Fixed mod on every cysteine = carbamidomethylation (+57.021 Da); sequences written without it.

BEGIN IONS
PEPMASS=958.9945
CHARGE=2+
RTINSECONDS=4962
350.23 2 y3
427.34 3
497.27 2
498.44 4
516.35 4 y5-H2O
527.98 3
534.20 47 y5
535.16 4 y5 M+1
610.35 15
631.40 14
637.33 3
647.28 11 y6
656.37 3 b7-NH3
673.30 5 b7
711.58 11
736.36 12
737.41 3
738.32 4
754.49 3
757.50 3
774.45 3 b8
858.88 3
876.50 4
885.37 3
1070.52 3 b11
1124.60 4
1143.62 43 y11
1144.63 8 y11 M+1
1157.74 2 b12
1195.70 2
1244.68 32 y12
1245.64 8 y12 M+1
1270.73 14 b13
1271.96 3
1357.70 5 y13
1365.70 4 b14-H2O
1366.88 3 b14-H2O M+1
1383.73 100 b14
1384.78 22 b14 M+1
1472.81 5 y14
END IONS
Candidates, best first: {"TSANADITPKASLLPSTTE": "99%"}
Modified residues: none
Elemental formula: C81H137N21O32
Calculated monoisotopic mass: 1915.9739 Da
Precursor mass error: +0.3 ppm
Matched intensity: 77%
Bonds covered: 9 of 18
Protein: Probable thymidylate synthase (SPAC15E1.04, Q9UTI7)
Location: 265-283
Organism: Schizosaccharomyces pombe
Neutral mass: 1915.974 Da
Residues the ladder does not order: T1-A5, P9-A11, P15-S16, T17-E19

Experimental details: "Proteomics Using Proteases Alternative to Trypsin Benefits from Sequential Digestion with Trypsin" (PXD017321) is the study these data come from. The sample originates from Schizosaccharomyces pombe OY26. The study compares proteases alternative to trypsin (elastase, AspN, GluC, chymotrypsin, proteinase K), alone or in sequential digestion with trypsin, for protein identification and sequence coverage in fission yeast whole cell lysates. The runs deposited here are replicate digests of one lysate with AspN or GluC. Sample details: strain: oy26; material: whole cell lysate; extract: in-gel digest with GluC. The digest was prepared with Glu-C. Peptides were fragmented with CID and the spectra were recorded on LTQ Orbitrap Elite. Expect fragment mass errors of up to 0.5 m/z.